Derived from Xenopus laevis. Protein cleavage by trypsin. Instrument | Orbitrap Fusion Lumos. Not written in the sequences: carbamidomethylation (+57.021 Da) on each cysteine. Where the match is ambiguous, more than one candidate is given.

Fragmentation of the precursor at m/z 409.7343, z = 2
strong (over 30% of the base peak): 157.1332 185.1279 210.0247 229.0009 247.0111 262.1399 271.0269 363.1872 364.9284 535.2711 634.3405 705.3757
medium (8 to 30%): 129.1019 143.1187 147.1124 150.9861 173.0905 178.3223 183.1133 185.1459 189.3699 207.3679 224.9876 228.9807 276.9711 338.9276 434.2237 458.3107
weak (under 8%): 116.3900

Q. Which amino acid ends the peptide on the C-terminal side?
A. Lysine (K).

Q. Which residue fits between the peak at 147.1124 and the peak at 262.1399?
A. For a gap of 115.0275, the match is aspartate (D), with residue mass 115.0269.

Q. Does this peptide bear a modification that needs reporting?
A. No, none to report.

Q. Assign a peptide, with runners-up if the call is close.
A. {"IAVTATDK": "99%"}

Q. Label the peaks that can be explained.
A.
147.1124 y1+
262.1399 y2+
363.1872 y3+
434.2237 y4+
535.2711 y5+
634.3405 y6+
705.3757 y7+
185.1279 b2+
129.1019 y1-H2O+
157.1332 a2+
173.0905 internal TA

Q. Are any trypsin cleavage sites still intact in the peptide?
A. Zero.

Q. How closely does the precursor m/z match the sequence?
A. Error -0.6 ppm vs. calculated m/z 409.7345.

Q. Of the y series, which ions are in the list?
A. y1, y2, y3, y4, y5, y6 and y7.

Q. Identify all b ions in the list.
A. b2.